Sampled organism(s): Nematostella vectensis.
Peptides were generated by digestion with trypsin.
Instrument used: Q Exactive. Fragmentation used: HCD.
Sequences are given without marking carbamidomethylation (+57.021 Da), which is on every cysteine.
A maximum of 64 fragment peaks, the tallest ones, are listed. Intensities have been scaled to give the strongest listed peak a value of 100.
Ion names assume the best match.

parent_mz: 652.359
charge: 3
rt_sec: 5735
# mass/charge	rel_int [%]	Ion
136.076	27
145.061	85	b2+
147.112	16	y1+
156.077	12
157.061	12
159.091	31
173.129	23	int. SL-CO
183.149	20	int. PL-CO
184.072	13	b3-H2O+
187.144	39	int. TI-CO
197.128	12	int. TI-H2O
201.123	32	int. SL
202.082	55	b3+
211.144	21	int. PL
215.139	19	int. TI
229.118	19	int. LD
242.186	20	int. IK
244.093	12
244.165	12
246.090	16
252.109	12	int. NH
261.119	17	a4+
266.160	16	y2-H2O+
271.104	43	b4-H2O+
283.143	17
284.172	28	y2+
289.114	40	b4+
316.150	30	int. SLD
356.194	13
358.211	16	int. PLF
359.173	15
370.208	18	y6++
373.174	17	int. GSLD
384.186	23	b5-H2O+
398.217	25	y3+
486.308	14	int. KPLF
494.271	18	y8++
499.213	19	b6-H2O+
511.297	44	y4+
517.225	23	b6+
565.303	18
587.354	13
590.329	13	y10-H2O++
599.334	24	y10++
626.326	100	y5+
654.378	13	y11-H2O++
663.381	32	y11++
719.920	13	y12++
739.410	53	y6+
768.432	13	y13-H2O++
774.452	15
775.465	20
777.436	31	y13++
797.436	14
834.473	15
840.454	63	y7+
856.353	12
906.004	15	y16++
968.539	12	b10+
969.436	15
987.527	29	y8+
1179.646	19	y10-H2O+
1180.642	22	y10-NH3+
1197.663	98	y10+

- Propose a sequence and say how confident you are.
  SGGSLDIKPLFTIDINHK, almost certain, 99%

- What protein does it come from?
  Translocon-associated protein subunit delta (NEMVEDRAFT_v1g237405, A7SP86), residues 119 to 136 (not unique: other genes encoding it, 1).

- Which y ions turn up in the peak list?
  y1, y2, y3, y4, y5, y6, y7, y8, y10, y11, y12, y13 and y16.

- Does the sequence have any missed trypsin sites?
  Zero missed sites.